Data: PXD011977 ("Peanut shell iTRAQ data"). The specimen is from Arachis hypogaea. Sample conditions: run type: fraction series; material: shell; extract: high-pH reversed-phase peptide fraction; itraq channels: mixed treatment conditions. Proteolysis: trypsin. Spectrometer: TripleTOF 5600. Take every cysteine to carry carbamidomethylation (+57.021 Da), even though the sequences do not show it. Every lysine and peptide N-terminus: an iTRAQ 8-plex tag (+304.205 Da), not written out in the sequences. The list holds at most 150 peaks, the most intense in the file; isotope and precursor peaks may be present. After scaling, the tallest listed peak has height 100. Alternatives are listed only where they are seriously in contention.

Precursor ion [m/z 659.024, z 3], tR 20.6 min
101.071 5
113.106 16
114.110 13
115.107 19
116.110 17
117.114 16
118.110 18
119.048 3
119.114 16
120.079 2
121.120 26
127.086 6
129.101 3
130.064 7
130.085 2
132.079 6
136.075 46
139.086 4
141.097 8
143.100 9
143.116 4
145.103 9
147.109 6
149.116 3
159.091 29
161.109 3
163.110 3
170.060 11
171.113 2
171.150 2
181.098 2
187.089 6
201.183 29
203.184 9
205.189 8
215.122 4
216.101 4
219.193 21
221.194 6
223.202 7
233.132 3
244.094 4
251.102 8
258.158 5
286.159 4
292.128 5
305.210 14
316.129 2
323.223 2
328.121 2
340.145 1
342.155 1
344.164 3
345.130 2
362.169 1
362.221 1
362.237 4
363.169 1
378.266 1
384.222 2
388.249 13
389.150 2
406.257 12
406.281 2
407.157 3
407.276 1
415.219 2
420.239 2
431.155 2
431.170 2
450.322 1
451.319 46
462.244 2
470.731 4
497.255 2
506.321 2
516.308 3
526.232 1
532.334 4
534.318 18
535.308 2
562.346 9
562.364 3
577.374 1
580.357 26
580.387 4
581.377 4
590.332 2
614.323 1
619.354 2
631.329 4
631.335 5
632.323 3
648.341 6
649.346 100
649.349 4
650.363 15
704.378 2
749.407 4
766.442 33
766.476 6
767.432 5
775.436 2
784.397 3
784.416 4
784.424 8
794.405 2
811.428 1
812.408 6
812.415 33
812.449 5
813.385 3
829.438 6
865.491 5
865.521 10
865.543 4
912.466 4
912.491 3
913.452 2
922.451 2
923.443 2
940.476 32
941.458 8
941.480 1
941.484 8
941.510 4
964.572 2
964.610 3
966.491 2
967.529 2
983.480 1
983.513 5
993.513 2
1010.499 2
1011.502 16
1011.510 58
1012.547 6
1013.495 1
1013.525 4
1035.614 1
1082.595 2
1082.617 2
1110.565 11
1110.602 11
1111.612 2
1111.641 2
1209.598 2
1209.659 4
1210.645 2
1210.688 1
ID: TQDYQAVVWEK
Chance of being right: 0.99
Mods: only the fixed ones
Elemental formula: C76[13C]14H139N21[15N]2O26
Theoretical neutral mass: 1974.0672 Da
Bond coverage: 10 of 10
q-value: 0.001
Protein match: Cystatin domain-containing protein (Ahy_A04g021117, A0A445DJF9)
Protein's organism: Arachis hypogaea
Neutral mass: 1974.050 Da
Assigned peaks:
ion	m/z
imm Q	101.071
reporter ion	113.106
reporter ion	114.110
reporter ion	115.107
reporter ion	116.110
reporter ion	117.114
reporter ion	118.110
reporter ion	119.114
reporter ion	121.120
imm Y	136.075
AV-28 internal	143.116
imm W	159.091
AV internal	171.113
QD internal	244.094
YQ internal	292.128
intact tag	305.210
WE internal	316.129
YQA internal	363.169
a1	378.266
b1	406.257
QDY internal	407.157
y1	451.319
a2	506.321
b2-18	516.308
b2	534.318
y2-18	562.346
y2	580.357
b3-18	631.335
b3-17	632.323
b3	649.346
y3-17	749.407
y3	766.442
a4	784.416
b4-18	794.405
b4	812.408
y4	865.521
b5-18	922.451
b5-17	923.443
b5	940.476
b5 isotope	941.480
b5 isotope	941.484
y5	964.572
a6	983.513
b6-18	993.513
b6	1011.502
y6	1035.614
b7	1110.565
b8	1209.659